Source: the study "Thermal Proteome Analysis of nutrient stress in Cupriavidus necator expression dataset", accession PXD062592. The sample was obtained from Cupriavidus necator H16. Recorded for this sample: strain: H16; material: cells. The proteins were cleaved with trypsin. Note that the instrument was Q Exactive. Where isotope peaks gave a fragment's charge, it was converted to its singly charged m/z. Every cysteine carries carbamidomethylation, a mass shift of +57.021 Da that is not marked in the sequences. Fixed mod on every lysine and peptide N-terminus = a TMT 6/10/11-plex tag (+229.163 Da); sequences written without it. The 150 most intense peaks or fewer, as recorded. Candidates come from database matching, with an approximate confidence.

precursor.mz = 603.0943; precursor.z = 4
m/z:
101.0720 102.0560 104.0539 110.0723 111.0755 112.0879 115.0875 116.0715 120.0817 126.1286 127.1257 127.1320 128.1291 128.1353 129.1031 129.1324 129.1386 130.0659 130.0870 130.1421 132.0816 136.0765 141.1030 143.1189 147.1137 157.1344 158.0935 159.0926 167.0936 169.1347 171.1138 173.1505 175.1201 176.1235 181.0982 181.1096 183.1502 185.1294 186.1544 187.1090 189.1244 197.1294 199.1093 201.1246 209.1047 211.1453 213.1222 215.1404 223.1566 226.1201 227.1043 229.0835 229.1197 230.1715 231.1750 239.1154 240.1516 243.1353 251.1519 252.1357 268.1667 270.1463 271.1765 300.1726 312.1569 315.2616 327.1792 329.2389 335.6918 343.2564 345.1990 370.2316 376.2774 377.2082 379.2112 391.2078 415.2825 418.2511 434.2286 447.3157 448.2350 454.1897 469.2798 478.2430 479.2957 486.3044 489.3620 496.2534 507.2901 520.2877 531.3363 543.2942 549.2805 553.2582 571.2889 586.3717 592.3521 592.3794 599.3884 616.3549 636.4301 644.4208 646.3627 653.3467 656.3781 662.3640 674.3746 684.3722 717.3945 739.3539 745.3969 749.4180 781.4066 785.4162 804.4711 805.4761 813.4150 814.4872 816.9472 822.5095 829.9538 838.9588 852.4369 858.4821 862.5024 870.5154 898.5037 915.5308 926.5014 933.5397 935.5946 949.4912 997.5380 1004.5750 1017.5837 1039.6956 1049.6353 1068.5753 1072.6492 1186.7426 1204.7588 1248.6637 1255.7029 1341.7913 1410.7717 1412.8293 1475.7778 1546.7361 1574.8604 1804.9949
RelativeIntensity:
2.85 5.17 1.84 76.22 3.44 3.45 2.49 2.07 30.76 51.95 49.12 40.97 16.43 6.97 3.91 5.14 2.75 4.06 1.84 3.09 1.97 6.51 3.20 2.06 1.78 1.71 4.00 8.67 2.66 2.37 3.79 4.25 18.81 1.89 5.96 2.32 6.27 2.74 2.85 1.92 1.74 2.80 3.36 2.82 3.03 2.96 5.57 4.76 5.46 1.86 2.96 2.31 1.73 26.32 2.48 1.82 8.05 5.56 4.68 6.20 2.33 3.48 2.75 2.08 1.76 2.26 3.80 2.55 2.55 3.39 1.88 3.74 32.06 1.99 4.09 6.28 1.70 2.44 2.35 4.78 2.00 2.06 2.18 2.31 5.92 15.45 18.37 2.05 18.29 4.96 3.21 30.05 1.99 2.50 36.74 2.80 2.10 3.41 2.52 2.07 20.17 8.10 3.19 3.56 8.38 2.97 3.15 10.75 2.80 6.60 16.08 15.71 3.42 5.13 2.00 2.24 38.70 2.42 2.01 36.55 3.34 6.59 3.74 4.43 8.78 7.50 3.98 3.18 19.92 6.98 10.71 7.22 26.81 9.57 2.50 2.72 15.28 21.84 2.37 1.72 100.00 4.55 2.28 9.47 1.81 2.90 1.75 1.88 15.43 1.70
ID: M[Oxidation]GHIELAAPTAHIWFLK, almost certain, 99%
Formula: C108[13C]8H179N25[15N]2O26S | Error: +1.5 ppm | Share of listed intensity explained: 64% | Backbone bonds with an ion: 14 of 16 | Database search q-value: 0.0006 | Organism: Cupriavidus necator | Order not fixed by the main ion series: P9-A11
Annotated peaks: E immonium at 102.06, M immonium at 104.05, H immonium at 110.07, H immonium 13C at 111.08, F immonium at 120.08, tag reporter at 126.13, tag reporter at 127.13, tag reporter at 127.13, tag reporter at 128.13, tag reporter at 128.14, tag reporter at 129.13, tag reporter at 129.14, tag reporter at 130.14, LA-CO internal at 157.13, W immonium at 159.09, PT-CO internal at 171.11, PT-H2O internal at 181.10, AH-CO internal at 181.11, LA internal at 185.13, PT internal at 199.11, AH internal at 209.10, IE-CO internal at 215.14, HI-CO internal at 223.16, cleaved tag at 230.17, cleaved tag 13C at 231.18, IE internal at 243.14, HI internal at 251.15, APT-H2O internal at 252.14, APT internal at 270.15, IW internal at 300.17, b2-CH4SO at 370.23, y1 at 376.28, b1 at 377.21, b2 at 434.23, y2 at 489.36, b3-CH4SO at 507.29, PTAHI internal at 520.29, a3 at 543.29, b3 at 571.29, y3 at 636.43, a4 at 656.38, b4 at 684.37, b5-CH4SO at 749.42, a5 at 785.42, y4-NH3 at 805.48, b5 at 813.42, y4 at 822.51, b6-CH4SO at 862.50, a6 at 898.50, b6 at 926.50, b7-CH4SO at 933.54, y5 at 935.59, b7 at 997.54, b8-CH4SO at 1004.58, b8 at 1068.58, y6 at 1072.65, b10-H2O at 1248.66, y9 at 1341.79, b12-CH4SO at 1410.77, y10 at 1412.83